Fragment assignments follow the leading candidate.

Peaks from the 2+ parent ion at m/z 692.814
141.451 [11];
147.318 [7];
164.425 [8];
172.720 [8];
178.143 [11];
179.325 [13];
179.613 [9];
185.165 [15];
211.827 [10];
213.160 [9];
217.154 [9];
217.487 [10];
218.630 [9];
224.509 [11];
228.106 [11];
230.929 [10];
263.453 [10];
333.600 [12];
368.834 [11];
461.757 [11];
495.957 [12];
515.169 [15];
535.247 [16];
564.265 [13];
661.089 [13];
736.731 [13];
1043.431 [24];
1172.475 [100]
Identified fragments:
y5: 535.247
y9: 1043.431
y10 +E: 1172.475
b2 +LV: 213.160
a2: 185.165
Best candidate: LVETDEYSESGR
Confidence in the match: highly likely, 90%
Formula: C57H89N15O25; Bond coverage: 3 of 11; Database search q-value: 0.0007; Precursor neutral mass: 1383.613 Da

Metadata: The sample was sourced from Arabidopsis thaliana. Recorded for this sample: strain: Col-0; extract: anti-YFP co-immunoprecipitate. The proteins were cleaved with trypsin. The mass spectrometer used for acquisition was Q Exactive. Multiply charged fragments may be listed at their singly charged m/z, since the data were charge-deconvoluted.